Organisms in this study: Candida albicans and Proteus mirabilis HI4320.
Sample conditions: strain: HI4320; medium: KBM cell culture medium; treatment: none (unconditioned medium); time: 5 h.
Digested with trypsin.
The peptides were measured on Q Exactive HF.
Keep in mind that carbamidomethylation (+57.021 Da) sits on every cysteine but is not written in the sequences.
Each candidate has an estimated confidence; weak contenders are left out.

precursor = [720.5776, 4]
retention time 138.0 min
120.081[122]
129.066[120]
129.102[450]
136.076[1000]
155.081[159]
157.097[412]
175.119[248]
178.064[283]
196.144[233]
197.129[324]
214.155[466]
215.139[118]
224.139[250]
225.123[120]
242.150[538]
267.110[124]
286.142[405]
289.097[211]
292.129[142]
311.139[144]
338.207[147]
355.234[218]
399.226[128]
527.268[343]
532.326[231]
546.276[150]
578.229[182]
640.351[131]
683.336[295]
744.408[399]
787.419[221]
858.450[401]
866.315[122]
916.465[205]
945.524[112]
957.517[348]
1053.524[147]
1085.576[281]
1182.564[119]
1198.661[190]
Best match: CQPGMYEYQLQGEIEHEFISHGAR
Probability: 90%
Modified residues: only the fixed ones
Molecular formula: C125H183N35O40S2
Theoretical neutral mass: 2878.2803 Da
Mass error: +0.3 ppm
Bonds covered: 9 of 23
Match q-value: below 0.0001
Source protein: Xaa-Pro aminopeptidase (pepP, B4F0P2)
Observed mass: 2878.281 Da
Order not fixed by the main ion series: C1-Q2, P3-E7, Y8-I14, S20-A23
Matched peaks:
F immonium: 120.081
Y immonium: 136.076
y1: 175.119
b2: 289.097
y5: 527.268
internal PGMYE: 578.229
y6: 640.351
y7: 787.419
b7: 866.315
y8: 916.465
y9: 1053.524
y10: 1182.564
Likely co-fragmented peptide: QLIQVNPDILMR/2 at m/z 720.41, with b2 242.150, b3 355.234, y4 532.326, y6 744.408, y7 858.450, y8 957.517, y9 1085.576, y10 1198.661